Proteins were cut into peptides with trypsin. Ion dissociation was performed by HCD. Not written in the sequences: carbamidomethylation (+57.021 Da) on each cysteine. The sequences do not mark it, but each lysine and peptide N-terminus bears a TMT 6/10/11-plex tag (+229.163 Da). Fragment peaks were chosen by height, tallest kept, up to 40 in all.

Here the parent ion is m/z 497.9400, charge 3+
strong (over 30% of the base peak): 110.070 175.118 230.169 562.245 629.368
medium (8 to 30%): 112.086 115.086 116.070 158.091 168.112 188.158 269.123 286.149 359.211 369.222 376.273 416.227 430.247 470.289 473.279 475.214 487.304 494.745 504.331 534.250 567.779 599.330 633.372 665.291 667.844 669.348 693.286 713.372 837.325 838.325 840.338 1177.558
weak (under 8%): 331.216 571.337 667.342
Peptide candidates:
- TRENEEQK | firm
Modified residues: only the fixed ones
Chemical formula: C56[13C]8H108N16[15N]2O22
Calculated mass: 1490.8095 Da
Share of listed intensity explained: 25%
Bonds covered: 4 of 7
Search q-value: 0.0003
Neutral mass: 1490.798 Da
Order not fixed by the main ion series: R2-E5
Fragment assignments: 376.273: y1, 504.331: y2, 633.372: y3, 331.216: b1, 494.745: b6 2+, 487.304: y2-NH3, 470.289: b2-NH3, 599.330: b3-NH3, 713.372: b4-NH3, 112.086: immonium R-NH3, 230.169: intact tag